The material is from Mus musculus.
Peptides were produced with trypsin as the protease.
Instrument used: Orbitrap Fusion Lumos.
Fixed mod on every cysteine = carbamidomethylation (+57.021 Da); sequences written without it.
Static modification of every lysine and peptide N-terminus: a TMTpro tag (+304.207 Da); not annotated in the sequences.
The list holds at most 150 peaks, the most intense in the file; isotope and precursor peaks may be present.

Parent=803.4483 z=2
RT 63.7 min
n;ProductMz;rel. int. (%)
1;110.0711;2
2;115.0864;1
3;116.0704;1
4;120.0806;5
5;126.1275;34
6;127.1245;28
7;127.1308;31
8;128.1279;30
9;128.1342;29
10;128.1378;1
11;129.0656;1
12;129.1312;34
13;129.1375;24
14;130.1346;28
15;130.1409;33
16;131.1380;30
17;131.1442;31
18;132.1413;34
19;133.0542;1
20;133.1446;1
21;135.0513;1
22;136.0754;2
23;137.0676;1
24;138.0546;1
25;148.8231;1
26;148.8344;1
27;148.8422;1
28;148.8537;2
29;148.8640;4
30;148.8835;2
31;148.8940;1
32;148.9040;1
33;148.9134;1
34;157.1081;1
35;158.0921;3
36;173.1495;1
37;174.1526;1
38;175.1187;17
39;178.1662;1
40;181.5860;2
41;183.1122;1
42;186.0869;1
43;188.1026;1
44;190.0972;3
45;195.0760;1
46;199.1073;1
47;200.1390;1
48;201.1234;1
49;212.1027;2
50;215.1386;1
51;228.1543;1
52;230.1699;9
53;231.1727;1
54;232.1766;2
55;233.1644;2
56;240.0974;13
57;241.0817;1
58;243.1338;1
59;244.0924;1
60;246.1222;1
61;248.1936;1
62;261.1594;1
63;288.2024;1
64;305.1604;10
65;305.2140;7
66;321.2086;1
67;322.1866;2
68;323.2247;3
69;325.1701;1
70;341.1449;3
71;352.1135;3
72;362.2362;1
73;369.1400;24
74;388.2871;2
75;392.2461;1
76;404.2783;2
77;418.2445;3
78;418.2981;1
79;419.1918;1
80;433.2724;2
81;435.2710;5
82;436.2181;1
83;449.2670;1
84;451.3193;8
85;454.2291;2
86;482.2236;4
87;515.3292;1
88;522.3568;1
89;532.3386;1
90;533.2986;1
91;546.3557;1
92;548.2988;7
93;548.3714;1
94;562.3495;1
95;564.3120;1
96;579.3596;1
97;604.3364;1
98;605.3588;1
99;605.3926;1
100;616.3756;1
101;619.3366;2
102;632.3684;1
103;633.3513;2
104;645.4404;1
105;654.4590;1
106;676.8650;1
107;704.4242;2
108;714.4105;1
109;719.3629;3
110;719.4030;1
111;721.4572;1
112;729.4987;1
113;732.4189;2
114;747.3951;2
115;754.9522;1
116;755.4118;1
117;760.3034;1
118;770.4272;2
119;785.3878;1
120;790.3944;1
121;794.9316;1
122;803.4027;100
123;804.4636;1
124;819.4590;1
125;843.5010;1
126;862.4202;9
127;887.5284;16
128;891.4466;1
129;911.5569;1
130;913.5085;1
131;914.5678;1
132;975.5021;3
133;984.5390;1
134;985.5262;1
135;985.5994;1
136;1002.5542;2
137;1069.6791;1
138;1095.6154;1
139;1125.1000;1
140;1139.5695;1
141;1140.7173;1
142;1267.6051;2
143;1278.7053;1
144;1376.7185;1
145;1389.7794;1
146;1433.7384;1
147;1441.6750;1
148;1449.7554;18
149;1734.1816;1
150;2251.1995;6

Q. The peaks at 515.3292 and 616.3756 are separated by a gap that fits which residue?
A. Delta = 101.0464; match: threonine (T) (residue mass 101.0477).

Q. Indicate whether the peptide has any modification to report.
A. Modified: yes (deamidation on N5).

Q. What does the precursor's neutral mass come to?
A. 1604.882 Da = 2 × (m/z − 1.00728).

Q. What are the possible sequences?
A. GGNAN(+0.98)ATVTQVLR
Estimated probability: 99%

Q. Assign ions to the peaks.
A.
m/z 175.12: y1
m/z 288.20: y2
m/z 515.33: y4
m/z 616.38: y5
m/z 887.53: y8
m/z 1002.55: y9
m/z 362.24: b1
m/z 533.30: b3
m/z 604.34: b4
m/z 719.36: b5
m/z 790.39: b6
m/z 891.45: b7
m/z 157.11: y1-H2O
m/z 158.09: y1-NH3
m/z 984.54: y9-H2O
m/z 985.53: y9-NH3
m/z 794.93: precursor-NH3++
m/z 305.21: intact tag
m/z 126.13: tag reporter
m/z 127.12: tag reporter
m/z 127.13: tag reporter
m/z 128.13: tag reporter
m/z 128.13: tag reporter
m/z 128.14: tag reporter
m/z 129.13: tag reporter
m/z 129.14: tag reporter
m/z 130.13: tag reporter
m/z 130.14: tag reporter
m/z 131.14: tag reporter
m/z 131.14: tag reporter
m/z 132.14: tag reporter
m/z 133.14: tag reporter

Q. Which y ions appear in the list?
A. y1, y2, y4, y5, y8 and y9.